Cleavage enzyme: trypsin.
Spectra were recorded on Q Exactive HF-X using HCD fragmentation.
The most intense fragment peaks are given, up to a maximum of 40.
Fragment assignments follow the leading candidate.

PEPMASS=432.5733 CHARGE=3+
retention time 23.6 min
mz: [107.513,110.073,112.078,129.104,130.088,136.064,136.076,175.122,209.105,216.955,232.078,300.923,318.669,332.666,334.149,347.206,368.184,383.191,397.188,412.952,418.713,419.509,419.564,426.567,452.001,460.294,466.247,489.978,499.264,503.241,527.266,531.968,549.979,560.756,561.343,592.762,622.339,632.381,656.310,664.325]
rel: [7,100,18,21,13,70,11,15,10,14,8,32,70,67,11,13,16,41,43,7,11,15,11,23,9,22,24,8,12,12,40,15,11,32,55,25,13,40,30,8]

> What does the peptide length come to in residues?
Peptide length = 12 residues.

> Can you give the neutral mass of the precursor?
The m/z less the proton mass (1.00728), all multiplied by 3, is 1294.698 Da.

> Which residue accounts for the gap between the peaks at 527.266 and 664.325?
The difference is 137.059, which corresponds to histidine (H), residue mass 137.059.

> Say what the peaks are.
- Imm-H, 110.073
- y1, 175.122
- int(HA), 209.105
- b6(2+), 332.666
- y3, 347.206
- b7(2+), 368.184
- b8(2+), 418.713
- prec-H2O(3+), 426.567
- y4, 460.294
- b9-H2O(2+), 466.247
- b5, 527.266
- y5, 561.343
- y6, 632.381
- b6, 664.325

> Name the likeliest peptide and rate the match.
* GRPSEHATLTAR, 99%